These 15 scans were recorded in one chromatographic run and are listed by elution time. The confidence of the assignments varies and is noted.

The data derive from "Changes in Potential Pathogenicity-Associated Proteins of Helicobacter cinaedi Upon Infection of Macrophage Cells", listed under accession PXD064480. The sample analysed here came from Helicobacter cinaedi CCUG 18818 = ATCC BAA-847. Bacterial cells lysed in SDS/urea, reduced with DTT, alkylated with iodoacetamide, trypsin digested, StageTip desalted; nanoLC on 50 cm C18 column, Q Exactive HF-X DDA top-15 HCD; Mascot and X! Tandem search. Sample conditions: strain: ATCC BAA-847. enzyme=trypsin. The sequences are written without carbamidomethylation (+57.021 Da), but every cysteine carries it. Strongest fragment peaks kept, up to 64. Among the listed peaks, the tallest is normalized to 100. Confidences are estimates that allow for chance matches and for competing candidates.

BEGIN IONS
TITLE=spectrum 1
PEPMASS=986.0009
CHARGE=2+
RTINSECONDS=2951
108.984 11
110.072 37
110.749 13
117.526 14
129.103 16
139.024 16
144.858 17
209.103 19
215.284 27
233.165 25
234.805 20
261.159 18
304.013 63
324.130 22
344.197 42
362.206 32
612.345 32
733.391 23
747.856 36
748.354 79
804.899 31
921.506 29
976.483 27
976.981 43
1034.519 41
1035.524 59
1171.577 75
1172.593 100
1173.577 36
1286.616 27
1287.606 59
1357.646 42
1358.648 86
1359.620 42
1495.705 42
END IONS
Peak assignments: 110.07 = immonium H, 233.17 = a2, 261.16 = b2, 324.13 = internal HAD, 344.20 = b3-H2O, 362.21 = b3, 612.35 = b5, 747.86 = y14^2, 748.35 = y14^2 isotope, 976.48 = precursor-NH3^2, 976.98 = precursor-NH3^2 isotope, 1034.52 = y10, 1035.52 = y10 isotope, 1171.58 = y11, 1286.62 = y12, 1287.61 = b12-H2O, 1357.65 = y13, 1358.65 = y13 isotope
Best candidate: IFTLHADHGQNASTTTVR with an M+2 precursor - very likely
Modified residues: none
Bonds covered: 7 of 17
Taxon: Helicobacter cinaedi

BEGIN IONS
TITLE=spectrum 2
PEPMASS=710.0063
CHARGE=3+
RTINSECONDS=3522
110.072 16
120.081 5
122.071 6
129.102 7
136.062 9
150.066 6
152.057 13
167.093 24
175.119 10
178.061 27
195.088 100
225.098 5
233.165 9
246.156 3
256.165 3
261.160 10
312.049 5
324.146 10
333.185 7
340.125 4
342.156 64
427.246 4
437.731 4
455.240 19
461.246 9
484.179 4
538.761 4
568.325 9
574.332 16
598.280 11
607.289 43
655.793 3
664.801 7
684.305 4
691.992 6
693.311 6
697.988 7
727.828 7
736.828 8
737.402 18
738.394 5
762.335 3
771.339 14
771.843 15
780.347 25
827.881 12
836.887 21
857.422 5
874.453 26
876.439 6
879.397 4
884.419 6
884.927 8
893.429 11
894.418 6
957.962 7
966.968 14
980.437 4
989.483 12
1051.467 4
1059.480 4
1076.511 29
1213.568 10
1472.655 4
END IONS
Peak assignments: 110.07 = immonium H, 120.08 = immonium F, 167.09 = a2, 175.12 = y1, 195.09 = b2, 225.10 = internal HS, 233.17 = internal FL-CO, 246.16 = y2, 261.16 = internal FL, 324.15 = b3-H2O, 333.19 = y3, 340.13 = internal N(+0.98)HS, 342.16 = b3, 427.25 = a4, 437.73 = y7^2, 455.24 = b4, 461.25 = y4, 538.76 = y9^2, 568.33 = b5, 574.33 = y5, 598.28 = y10-H2O^2, 607.29 = y10^2, 655.79 = y11-H2O^2, 664.80 = y11^2, 684.31 = y12-H2O^2, 693.31 = y12^2, 727.83 = y13-H2O^2, 736.83 = y13^2, 737.40 = y6, 771.34 = y14-H2O^2, 771.84 = y14-H2O^2 isotope, 780.35 = y14^2, 827.88 = y15-H2O^2, 836.89 = y15^2, 857.42 = y7-NH3, 874.45 = y7, 884.42 = y16-H2O^2, 884.93 = y16-H2O^2 isotope, 893.43 = y16^2, 957.96 = y17-H2O^2, 966.97 = y17^2, 989.48 = y8, 1059.48 = y9-NH3, 1076.51 = y9, 1213.57 = y10, 1472.66 = y13
Best candidate: GHFLLSSGN(+0.98)HSDHYLQSAR with an M+1 precursor - very likely
Modified residues: deamidation on N9
Bonds covered: 17 of 18
Taxon: Helicobacter cinaedi

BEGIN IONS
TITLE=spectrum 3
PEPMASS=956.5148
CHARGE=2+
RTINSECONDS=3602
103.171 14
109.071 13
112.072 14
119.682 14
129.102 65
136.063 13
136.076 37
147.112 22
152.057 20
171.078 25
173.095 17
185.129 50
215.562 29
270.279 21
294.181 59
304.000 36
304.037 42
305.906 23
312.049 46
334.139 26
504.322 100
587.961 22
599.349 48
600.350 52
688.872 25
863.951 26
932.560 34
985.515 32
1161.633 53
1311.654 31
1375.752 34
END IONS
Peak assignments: 129.10 = y1-H2O, 136.08 = immonium Y, 147.11 = y1, 185.13 = b2, 294.18 = y2, 504.32 = y4, 863.95 = y15^2, 932.56 = y8, 1161.63 = y10, 1375.75 = y12
Best candidate: IATSYTINDDKGKPIFK with an M+1 precursor - very likely
Modified residues: none
Bonds covered: 7 of 16
Taxon: Helicobacter cinaedi

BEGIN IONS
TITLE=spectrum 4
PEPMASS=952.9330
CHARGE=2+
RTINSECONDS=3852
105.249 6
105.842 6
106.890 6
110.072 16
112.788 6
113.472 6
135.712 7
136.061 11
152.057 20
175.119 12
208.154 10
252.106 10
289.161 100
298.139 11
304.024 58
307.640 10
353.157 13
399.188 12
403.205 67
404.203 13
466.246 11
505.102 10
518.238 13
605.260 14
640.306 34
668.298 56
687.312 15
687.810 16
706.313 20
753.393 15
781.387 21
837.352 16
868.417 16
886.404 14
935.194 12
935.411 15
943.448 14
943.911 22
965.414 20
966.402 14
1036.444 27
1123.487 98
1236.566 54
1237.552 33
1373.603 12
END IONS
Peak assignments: 110.07 = immonium H, 175.12 = y1, 289.16 = y2, 298.14 = b3-H2O, 353.16 = internal TNH, 399.19 = b4-H2O, 403.21 = y3, 518.24 = y4, 605.26 = y5, 640.31 = a6, 668.30 = b6, 687.31 = y12^2, 687.81 = y12^2 isotope, 706.31 = y6, 753.39 = a7, 781.39 = b7, 837.35 = y7, 868.42 = b8, 886.40 = y16-NH3^2, 943.91 = precursor-NH3^2, 965.41 = y8, 1036.44 = y9, 1123.49 = y10, 1236.57 = y11, 1373.60 = y12
Best candidate: DSITNHLSAQMTSN(+0.98)NNR with an M+1 precursor - long shot; DSITNHLSAQMTSNN(+0.98)NR with an M+1 precursor - long shot

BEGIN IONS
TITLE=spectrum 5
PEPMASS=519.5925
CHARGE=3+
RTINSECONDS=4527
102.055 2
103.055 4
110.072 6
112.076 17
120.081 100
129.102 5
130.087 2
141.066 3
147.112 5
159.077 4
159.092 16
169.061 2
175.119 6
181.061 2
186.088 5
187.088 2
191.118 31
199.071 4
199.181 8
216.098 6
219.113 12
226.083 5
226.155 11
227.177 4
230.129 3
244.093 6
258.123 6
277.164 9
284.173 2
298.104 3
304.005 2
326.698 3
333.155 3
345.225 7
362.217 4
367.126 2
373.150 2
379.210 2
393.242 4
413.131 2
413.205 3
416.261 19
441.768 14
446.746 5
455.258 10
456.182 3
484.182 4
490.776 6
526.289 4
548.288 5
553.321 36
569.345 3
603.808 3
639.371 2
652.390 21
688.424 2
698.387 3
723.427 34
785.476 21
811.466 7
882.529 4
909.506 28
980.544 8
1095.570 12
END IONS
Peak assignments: 102.06 = immonium E, 110.07 = immonium H, 120.08 = immonium F, 159.09 = immonium W, 175.12 = y1, 186.09 = internal AN, 191.12 = a2, 216.10 = internal NE-CO, 219.11 = b2, 226.08 = internal NE-H2O, 230.13 = internal AW-CO, 244.09 = internal NE, 258.12 = internal AW, 277.16 = y5^2, 326.70 = y6^2, 333.16 = b3, 345.23 = y3, 362.22 = y7^2, 373.15 = internal N(+0.98)AW, 379.21 = internal AVHA, 416.26 = y4, 446.75 = y8-NH3^2, 455.26 = y8^2, 490.78 = y9^2, 548.29 = y10^2, 553.32 = y5, 603.81 = y11-H2O^2, 652.39 = y6, 723.43 = y7, 909.51 = y8, 980.54 = y9, 1095.57 = y10
Best candidate: FANEN(+0.98)AWAVHAGLR - very likely
Modified residues: deamidation on N5
Bonds covered: 11 of 13

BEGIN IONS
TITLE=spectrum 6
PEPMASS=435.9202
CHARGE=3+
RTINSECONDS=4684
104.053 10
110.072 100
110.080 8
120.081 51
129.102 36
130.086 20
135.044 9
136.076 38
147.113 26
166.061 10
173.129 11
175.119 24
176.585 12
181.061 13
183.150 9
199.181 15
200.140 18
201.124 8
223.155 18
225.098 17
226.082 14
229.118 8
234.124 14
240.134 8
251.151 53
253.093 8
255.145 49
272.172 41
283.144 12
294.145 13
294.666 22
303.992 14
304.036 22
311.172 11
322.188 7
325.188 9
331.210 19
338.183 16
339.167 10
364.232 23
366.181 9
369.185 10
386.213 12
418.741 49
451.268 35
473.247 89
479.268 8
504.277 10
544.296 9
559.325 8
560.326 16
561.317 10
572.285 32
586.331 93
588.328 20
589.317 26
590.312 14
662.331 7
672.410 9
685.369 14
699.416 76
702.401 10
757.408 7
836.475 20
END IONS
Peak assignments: 110.07 = immonium H, 173.13 = internal LS-CO, 175.12 = y1, 201.12 = internal LS, 223.16 = internal LH-CO, 225.10 = b2-H2O, 226.08 = b2-NH3, 251.15 = internal LH, 255.15 = y2-NH3, 272.17 = y2, 294.67 = b5-H2O^2, 338.18 = b3-H2O, 339.17 = b3-NH3, 364.23 = internal ILH, 369.19 = y3-NH3, 386.21 = y3, 418.74 = y7^2, 451.27 = b4-H2O, 473.25 = y4, 586.33 = y5, 588.33 = b5-H2O, 699.42 = y6, 702.40 = b6-NH3, 836.48 = y7
Best candidate: QNILHLLSNPR with an M+1 precursor - near certain
Modified residues: none
Bonds covered: 7 of 10
Taxon: Helicobacter cinaedi

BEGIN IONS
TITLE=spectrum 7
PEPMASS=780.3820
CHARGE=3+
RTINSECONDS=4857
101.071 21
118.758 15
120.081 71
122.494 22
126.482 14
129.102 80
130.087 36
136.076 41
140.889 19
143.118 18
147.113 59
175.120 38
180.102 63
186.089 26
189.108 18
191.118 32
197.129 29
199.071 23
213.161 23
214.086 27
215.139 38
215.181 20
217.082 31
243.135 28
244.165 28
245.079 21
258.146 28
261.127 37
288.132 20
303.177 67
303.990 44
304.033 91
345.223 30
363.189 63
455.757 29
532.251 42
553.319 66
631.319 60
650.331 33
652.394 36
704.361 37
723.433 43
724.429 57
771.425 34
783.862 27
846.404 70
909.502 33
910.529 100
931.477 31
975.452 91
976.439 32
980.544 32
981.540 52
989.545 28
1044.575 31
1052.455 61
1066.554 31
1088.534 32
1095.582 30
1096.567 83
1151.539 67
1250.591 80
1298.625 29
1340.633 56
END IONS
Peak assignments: 101.07 = immonium Q, 175.12 = y1, 303.18 = y3, 532.25 = y5, 631.32 = y6, 846.40 = y8, 975.45 = y9, 1052.46 = b10, 1088.53 = y10, 1151.54 = b11, 1250.59 = b12
Best candidate: SGEEIIHNGDVVIESQVNDGAR with an M+1 precursor - very likely
Modified residues: none
Bonds covered: 9 of 21

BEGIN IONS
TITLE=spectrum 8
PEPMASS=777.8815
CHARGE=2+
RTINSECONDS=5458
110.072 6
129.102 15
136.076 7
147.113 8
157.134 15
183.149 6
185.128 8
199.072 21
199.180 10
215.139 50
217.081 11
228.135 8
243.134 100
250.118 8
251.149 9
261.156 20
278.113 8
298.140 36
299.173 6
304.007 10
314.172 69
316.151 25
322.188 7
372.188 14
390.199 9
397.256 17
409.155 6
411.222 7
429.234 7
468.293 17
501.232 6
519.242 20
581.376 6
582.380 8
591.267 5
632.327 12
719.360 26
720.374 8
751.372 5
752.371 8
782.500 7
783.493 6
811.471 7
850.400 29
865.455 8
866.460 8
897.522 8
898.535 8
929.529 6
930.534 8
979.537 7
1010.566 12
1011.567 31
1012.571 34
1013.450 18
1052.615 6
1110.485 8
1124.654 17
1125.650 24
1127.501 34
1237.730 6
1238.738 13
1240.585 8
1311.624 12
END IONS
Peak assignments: 129.10 = y1-H2O, 136.08 = immonium Y, 147.11 = y1, 157.13 = internal AI-CO, 185.13 = internal AI, 215.14 = a2, 228.14 = internal IN, 243.13 = b2, 250.12 = internal NY-CO, 261.16 = y2, 278.11 = internal NY, 299.17 = internal AIN, 314.17 = b3, 372.19 = y3-H2O, 390.20 = y3, 409.16 = internal NYM, 501.23 = y4-H2O, 519.24 = y4, 632.33 = y5, 719.36 = y6, 850.40 = y7, 1110.49 = y9-NH3, 1127.50 = y9, 1240.59 = y10, 1311.62 = y11
Best candidate: IEAINYMSLEENK with an M+1 precursor - near certain
Modified residues: none
Bonds covered: 10 of 12
Taxon: Helicobacter cinaedi

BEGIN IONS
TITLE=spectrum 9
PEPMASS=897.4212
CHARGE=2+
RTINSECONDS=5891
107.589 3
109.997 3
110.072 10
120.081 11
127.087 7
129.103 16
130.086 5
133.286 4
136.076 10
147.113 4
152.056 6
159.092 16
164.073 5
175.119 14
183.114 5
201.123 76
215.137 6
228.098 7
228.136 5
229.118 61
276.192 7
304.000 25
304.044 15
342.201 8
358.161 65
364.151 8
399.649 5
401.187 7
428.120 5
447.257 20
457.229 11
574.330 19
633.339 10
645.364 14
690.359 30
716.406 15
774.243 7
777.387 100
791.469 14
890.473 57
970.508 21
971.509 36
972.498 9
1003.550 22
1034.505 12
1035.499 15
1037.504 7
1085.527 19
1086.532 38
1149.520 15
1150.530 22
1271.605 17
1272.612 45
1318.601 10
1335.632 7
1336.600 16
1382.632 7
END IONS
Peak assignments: 159.09 = immonium W, 175.12 = y1, 201.12 = a2, 229.12 = b2, 342.20 = internal IEV, 358.16 = b3, 457.23 = b4, 574.33 = y5, 645.36 = y6, 716.41 = y7, 970.51 = y10-CH4SO, 971.51 = y10-CH4SO isotope, 1034.51 = y10, 1035.50 = y10 isotope, 1085.53 = y11-CH4SO, 1086.53 = y11-CH4SO isotope, 1149.52 = y11, 1150.53 = y11 isotope, 1271.61 = y12-CH4SO, 1272.61 = y12-CH4SO isotope
Best candidate: DIEVWDGNM(+15.99)AASQALR with an M+2 precursor - very likely; DIEVWDGN(+0.98)M(+15.99)AASQALR with an M+1 precursor - long shot
Either deamidation, or the instrument picked a heavier isotope.
Modified residues: oxidation on M9
Bonds covered: 9 of 15
Taxon: Helicobacter cinaedi

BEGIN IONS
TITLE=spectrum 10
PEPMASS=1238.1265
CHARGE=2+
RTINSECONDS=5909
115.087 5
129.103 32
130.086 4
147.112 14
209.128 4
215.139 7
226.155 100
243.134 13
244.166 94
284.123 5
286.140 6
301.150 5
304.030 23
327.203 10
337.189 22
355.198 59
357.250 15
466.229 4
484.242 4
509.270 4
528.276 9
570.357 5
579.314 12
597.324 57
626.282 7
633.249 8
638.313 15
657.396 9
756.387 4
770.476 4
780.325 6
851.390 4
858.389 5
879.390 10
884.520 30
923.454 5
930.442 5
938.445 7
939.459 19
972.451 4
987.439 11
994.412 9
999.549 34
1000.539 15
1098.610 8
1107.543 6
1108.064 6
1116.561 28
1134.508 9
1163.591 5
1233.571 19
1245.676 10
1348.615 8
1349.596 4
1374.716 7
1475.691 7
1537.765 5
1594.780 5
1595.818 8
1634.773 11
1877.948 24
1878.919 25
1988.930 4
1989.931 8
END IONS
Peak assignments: 129.10 = y1-H2O, 130.09 = y1-NH3, 147.11 = y1, 215.14 = a2, 226.16 = y2-H2O, 243.13 = b2, 244.17 = y2, 284.12 = internal EPG, 301.15 = internal SGGV, 327.20 = internal GGVI, 337.19 = internal EPK-H2O, 355.20 = internal EPK, 357.25 = y3, 484.24 = internal EPKE, 509.27 = internal PKEPG, 570.36 = y6, 579.31 = b5-H2O, 597.32 = b5, 633.25 = internal PGEGYE, 638.31 = internal PKEPGE, 657.40 = y7, 770.48 = y8, 884.52 = y9, 939.46 = y18^2, 972.45 = b18-H2O^2, 999.55 = y10, 1098.61 = y11, 1107.54 = b21-NH3^2, 1108.06 = y21-NH3^2, 1116.56 = y21^2, 1245.68 = y12, 1374.72 = y13, 1475.69 = b13, 1537.77 = y14, 1594.78 = y15, 1877.95 = y18, 1988.93 = y19-H2O, 1989.93 = y19-NH3
Best candidate: LEPKEPGEGYEFVN(+0.98)NISGGVIPK with an M+1 precursor - very likely
Modified residues: deamidation on N14
Bonds covered: 15 of 22
Taxon: Helicobacter cinaedi

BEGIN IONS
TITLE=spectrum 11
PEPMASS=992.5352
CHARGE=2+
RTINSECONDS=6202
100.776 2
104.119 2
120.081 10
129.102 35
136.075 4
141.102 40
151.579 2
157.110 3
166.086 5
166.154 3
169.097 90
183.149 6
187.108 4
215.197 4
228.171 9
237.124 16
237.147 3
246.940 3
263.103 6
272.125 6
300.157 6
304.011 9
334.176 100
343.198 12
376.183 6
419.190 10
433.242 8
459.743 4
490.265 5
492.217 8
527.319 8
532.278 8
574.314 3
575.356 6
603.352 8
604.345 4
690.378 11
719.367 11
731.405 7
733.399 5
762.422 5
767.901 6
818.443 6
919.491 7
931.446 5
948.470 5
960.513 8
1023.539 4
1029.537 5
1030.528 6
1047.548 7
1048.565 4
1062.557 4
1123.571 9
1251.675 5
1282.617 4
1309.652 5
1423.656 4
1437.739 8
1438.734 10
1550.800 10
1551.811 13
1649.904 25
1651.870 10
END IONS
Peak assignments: 120.08 = immonium F, 136.08 = immonium Y, 166.09 = y1, 228.17 = b2, 237.12 = y2, 300.16 = internal GEI, 334.18 = y3, 343.20 = b3, 376.18 = internal DFI, 433.24 = y4, 490.27 = b4, 575.36 = a5, 603.35 = b5, 719.37 = b12^2, 731.41 = b6, 960.51 = b8, 1023.54 = y9, 1123.57 = b9, 1251.68 = b10, 1437.74 = b12, 1438.73 = b12 isotope, 1550.80 = b13, 1551.81 = b13 isotope, 1649.90 = b14
Best candidate: VKDFIQTQYKGEIVPAF with an M+1 precursor - near certain
Modified residues: none
Bonds covered: 13 of 16
Taxon: Helicobacter cinaedi

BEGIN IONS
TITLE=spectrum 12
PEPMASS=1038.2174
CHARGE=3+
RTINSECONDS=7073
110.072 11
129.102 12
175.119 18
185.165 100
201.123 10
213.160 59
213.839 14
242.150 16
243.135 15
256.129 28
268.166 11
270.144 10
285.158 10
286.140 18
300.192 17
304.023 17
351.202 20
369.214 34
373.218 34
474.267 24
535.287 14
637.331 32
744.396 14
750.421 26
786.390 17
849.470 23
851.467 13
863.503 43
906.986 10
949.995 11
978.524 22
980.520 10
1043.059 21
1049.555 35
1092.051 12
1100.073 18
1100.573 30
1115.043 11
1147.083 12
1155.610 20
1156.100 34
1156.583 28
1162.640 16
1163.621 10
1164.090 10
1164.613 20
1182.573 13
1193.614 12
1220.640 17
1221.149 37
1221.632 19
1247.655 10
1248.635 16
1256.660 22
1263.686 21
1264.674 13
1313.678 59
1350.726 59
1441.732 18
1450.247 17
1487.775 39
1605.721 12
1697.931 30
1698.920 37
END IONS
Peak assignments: 110.07 = immonium H, 175.12 = y1, 185.17 = a2, 201.12 = internal IS, 213.16 = b2, 242.15 = internal LQ, 285.16 = internal VNA, 300.19 = b3, 369.21 = b4-H2O, 373.22 = y3, 474.27 = y4, 637.33 = y5, 744.40 = y13^2, 750.42 = y6, 849.47 = y15^2, 863.50 = y7, 950.00 = y17^2, 978.52 = y8, 1043.06 = y19^2, 1049.56 = y9, 1092.05 = y20-NH3^2, 1100.57 = y20^2, 1155.61 = y21-H2O^2, 1156.10 = y21-NH3^2, 1162.64 = y10, 1164.61 = y21^2, 1221.15 = y22^2, 1247.66 = y23-H2O^2, 1256.66 = y23^2, 1263.69 = y11, 1313.68 = y24^2, 1350.73 = y12, 1441.73 = y27-NH3^2, 1450.25 = y27^2, 1487.78 = y13, 1697.93 = y15
Best candidate: VISSVNALQN(+0.98)SVSNPLHSTIADLIYTPTR with an M+1 precursor - toss-up; VISSVNALQ(+0.98)NSVSNPLHSTIADLIYTPTR with an M+1 precursor - long shot; VISSVN(+0.98)ALQNSVSNPLHSTIADLIYTPTR with an M+1 precursor - long shot
Taxon: Helicobacter cinaedi

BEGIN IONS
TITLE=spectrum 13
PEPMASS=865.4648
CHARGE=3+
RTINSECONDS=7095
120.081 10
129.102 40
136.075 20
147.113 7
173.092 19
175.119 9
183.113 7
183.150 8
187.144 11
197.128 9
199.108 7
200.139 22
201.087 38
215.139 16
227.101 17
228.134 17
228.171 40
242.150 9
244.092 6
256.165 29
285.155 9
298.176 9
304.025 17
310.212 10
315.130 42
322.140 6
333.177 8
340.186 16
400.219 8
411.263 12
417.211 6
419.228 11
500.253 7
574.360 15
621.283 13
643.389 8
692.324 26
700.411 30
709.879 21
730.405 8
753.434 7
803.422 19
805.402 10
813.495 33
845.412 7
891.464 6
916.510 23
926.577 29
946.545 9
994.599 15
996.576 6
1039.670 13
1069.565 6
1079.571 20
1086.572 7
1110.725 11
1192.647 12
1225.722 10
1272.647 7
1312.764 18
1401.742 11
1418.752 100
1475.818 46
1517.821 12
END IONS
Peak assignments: 129.10 = y1-H2O, 136.08 = immonium Y, 147.11 = y1, 173.09 = a2, 201.09 = b2, 285.16 = internal NLG, 310.21 = internal LVP, 315.13 = b3, 322.14 = internal GYT, 333.18 = y3, 340.19 = internal PEL, 411.26 = internal TLVP, 574.36 = y5, 709.88 = y12^2, 803.42 = y7, 845.41 = b8-NH3, 916.51 = y8, 1079.57 = y9, 1192.65 = y10, 1418.75 = y12, 1517.82 = y13
Best candidate: AENLGYTLTLVPELYLNDIKGEK with an M+1 precursor - near certain
Modified residues: none
Bonds covered: 11 of 22
Taxon: Helicobacter cinaedi

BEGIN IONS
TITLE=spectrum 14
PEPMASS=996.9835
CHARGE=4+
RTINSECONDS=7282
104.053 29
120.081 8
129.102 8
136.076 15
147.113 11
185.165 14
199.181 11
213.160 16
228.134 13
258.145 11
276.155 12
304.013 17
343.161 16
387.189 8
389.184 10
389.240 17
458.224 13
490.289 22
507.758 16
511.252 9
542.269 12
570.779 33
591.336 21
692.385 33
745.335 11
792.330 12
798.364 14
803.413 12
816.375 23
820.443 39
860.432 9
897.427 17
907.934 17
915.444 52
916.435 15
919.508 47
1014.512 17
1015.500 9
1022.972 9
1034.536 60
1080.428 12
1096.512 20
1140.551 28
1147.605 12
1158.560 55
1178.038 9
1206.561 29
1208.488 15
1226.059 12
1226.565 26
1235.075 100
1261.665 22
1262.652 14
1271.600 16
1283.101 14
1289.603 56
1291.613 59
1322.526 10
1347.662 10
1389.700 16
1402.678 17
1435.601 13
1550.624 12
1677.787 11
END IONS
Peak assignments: 104.05 = immonium M, 120.08 = immonium F, 129.10 = y1-H2O, 136.08 = immonium Y, 147.11 = y1, 228.13 = b3, 258.15 = y2-H2O, 276.16 = y2, 343.16 = b4, 387.19 = internal VSEA, 389.18 = internal SGMI, 389.24 = y3, 490.29 = y4, 511.25 = b6-H2O, 591.34 = y5, 692.39 = y6, 745.34 = b8, 798.36 = b9-H2O, 803.41 = y7-NH3, 816.38 = b9, 820.44 = y7, 897.43 = b10-H2O, 907.93 = y16^2, 915.44 = b10, 919.51 = y8, 1014.51 = b11, 1022.97 = y18^2, 1034.54 = y9, 1096.51 = y19^2, 1140.55 = b13-H2O, 1147.61 = y10, 1158.56 = b13, 1178.04 = y20^2, 1206.56 = y21^2, 1226.06 = y22-H2O^2, 1226.57 = y22-NH3^2, 1235.08 = y22^2, 1261.67 = y11, 1271.60 = b14-H2O, 1283.10 = y23-NH3^2, 1289.60 = b14, 1291.61 = y23^2, 1389.70 = y13, 1402.68 = b15, 1677.79 = y15
Best candidate: LGGN(+0.98)SVSEAVVSGMIIGGYFTEHCQGANLDVQTTTLEK with an M+1 precursor - very likely
Modified residues: deamidation on N4
Bonds covered: 28 of 37
Taxon: Helicobacter cinaedi

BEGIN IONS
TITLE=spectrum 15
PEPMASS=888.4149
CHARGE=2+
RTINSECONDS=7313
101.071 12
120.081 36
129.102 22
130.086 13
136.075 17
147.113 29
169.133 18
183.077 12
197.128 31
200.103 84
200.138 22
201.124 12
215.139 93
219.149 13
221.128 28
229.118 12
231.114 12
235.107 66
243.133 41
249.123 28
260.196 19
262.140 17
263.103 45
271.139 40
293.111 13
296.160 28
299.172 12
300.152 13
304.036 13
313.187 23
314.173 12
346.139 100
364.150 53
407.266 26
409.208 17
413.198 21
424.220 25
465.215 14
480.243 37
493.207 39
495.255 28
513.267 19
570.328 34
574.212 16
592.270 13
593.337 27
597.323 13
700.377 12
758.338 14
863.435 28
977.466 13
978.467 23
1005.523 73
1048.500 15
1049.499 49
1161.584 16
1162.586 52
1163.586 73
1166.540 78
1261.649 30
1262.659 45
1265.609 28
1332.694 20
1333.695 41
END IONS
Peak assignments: 120.08 = immonium F, 129.10 = y1-H2O, 130.09 = y1-NH3, 147.11 = y1, 235.11 = a2, 262.14 = y2, 263.10 = b2, 346.14 = b3-H2O, 364.15 = b3, 409.21 = y3, 480.24 = y4, 493.21 = b4-H2O, 592.27 = b5-H2O, 597.32 = internal PSEVIA, 1005.52 = y9
Best candidate: DFTFVCPSEVIAFDK with an M+1 precursor - very likely
Modified residues: only the fixed ones
Bonds covered: 7 of 14
Taxon: Helicobacter cinaedi